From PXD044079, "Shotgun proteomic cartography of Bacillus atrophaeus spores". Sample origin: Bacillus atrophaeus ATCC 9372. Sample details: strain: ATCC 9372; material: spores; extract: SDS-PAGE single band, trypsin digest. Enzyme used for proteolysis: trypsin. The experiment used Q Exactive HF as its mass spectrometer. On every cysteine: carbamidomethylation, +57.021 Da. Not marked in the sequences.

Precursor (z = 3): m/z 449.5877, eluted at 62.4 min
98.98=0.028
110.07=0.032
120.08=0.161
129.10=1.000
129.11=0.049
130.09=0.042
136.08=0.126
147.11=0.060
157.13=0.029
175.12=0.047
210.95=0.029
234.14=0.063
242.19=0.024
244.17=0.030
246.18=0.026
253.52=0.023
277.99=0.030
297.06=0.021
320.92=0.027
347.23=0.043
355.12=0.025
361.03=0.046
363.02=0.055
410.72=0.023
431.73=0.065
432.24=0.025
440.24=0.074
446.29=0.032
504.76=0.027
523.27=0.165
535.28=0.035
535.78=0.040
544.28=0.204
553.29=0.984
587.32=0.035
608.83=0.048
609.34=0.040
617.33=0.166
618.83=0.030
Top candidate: unassigned